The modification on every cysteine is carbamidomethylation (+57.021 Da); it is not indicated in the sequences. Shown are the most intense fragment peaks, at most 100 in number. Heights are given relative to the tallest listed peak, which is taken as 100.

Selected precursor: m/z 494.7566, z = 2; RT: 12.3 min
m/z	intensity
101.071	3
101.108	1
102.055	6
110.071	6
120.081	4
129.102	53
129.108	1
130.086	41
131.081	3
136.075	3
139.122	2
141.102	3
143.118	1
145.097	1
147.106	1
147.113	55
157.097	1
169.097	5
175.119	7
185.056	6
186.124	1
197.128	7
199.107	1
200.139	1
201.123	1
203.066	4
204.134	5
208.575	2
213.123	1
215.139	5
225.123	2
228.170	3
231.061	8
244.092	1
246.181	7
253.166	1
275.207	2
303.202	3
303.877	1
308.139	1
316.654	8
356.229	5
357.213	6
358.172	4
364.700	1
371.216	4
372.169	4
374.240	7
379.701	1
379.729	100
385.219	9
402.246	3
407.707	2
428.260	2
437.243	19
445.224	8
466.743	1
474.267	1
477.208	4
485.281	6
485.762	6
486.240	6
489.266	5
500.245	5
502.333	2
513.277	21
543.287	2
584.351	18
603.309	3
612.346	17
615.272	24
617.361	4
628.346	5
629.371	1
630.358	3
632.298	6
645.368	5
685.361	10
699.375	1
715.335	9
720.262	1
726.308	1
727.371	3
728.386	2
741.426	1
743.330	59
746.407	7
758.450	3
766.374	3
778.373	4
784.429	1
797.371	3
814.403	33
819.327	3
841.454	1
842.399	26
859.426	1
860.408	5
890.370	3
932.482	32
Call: DDIRDQVK, confident
Precursor error: +0.1 ppm; Explained intensity: 66%; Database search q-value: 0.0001; Protein match: Thrombospondin-3 (THBS3, P49746); Protein positions: 247-254; Species: Homo sapiens; Residues whose order the peaks leave open: none
Fragment ions:
immonium Q	101.071
immonium K	101.108
y1-H2O	129.102
y1-NH3	130.086
y1	147.113
a2	203.066
y2-H2O	228.170
b2	231.061
internal DQ	244.092
y2	246.181
b5(2+)	308.139
y3-H2O	356.229
y3-NH3	357.213
y6-NH3(2+)	371.216
b6(2+)	372.169
y3	374.240
y6(2+)	379.729
internal DIR	385.219
y7(2+)	437.243
precursor-NH3(2+)	486.240
y4	489.266
b4	500.245
internal IRDQ	513.277
b5	615.272
y5-NH3	628.346
y5	645.368
a6	715.335
b6-NH3	726.308
y6-NH3	741.426
b6	743.330
y6	758.450
a7	814.403
b7	842.399

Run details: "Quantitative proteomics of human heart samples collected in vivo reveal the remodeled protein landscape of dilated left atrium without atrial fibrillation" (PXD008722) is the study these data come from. The sample originates from Homo sapiens. Sample conditions: material: right atrium biopsy; clinical group: mitral valve regurgitation; fraction: 7. The protease here was trypsin. MS2 spectra: HCD, acquired on Q Exactive.